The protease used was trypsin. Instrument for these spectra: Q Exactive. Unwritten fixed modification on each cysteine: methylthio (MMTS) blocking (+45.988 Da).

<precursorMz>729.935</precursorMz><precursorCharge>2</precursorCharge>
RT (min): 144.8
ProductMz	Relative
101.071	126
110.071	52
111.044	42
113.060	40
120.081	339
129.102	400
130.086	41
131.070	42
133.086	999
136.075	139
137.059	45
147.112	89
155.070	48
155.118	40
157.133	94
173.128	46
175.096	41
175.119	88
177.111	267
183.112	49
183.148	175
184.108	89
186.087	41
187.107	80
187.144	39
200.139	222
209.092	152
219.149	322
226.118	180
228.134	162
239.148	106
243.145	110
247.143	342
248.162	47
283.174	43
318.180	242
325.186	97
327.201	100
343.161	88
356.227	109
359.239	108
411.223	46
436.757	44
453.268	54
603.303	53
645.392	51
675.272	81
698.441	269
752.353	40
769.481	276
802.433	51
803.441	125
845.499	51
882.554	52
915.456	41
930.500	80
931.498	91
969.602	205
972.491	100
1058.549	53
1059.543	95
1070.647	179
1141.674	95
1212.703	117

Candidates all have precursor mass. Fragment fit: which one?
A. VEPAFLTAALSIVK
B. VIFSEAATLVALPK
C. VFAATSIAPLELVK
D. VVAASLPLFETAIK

Answer: C
b and y ions matched to peaks: 1 for A, 1 for B, 10 for C and 1 for D.

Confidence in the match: near certain, 99%
Assigned peaks: 120.081 is imm(F); 129.102 is y1-18; 130.086 is y1-17; 147.112 is y1; 219.149 is a2; 247.143 is b2; 318.180 is b3; 411.223 is int APLE; 453.268 is int PLEL; 698.441 is y6; 769.481 is y7; 882.554 is y8; 969.602 is y9; 1070.647 is y10; 1141.674 is y11; 1212.703 is y12
Another precursor seems to contribute: NKLNDLEDALQQAKEDLAR/3 at m/z 728.71, with 175.119 is y1; 243.145 is b2; 356.227 is b3; 359.239 is y3; 603.303 is y5; 802.433 is y7; 930.500 is y8; 1058.549 is y9